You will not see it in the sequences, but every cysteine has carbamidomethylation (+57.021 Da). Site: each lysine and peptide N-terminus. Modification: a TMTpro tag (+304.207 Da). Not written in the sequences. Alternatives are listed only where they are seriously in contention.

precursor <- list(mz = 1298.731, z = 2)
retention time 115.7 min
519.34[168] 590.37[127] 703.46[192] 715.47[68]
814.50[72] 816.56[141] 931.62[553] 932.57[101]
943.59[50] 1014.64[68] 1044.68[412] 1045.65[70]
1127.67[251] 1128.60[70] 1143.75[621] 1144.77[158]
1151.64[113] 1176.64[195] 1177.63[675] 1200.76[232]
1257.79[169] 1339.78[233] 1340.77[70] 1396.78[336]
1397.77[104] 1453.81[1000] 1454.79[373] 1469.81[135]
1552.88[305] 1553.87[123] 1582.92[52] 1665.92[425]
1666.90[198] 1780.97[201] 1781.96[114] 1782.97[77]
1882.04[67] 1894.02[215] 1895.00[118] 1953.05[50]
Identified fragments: 715.47 y7 | 814.50 y8 +V | 943.59 y9 +E | 1014.64 y10 +A | 1127.67 y11 +L | 1339.78 y13 +PD | 1396.78 y14 +G | 1453.81 y15 +G | 1552.88 y16 +V | 1665.92 y17 +L | 1780.97 y18 +D | 1894.02 y19 +L | 519.34 b2 +VD | 590.37 b3 +A | 703.46 b4 +I | 816.56 b5 +L | 931.62 b6 +D | 1044.68 b7 +L | 1143.75 b8 +V | 1200.76 b9 +G | 1257.79 b10 +G | 1469.81 b12 +PD | 1582.92 b13 +L | 1882.04 b16 +AEV | 1953.05 b17 +A | 932.57 b6 13C | 1045.65 b7 13C | 1128.60 y11 13C | 1144.77 b8 13C | 1340.77 y13 13C | 1397.77 y14 13C | 1454.79 y15 13C | 1553.87 y16 13C | 1666.90 y17 13C | 1781.96 y18 13C | 1895.00 y19 13C
Proposed sequence: VDAILDLVGGPDLAEVAGLLADR
Certainty: 99%
Alternatives: none close
Calculated mass: 2595.4444 Da | Bond coverage: 15 of 22 | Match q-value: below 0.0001 | From protein: Putative oxidoreductase (KY5_7010c, A0A291QKD2)

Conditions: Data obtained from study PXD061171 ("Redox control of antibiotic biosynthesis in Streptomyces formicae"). Derived from Streptomyces formicae. The proteins were cleaved with trypsin. MS/MS on Orbitrap Eclipse, fragmentation by CID. Fragment masses are of low resolution, good to about 0.5 m/z.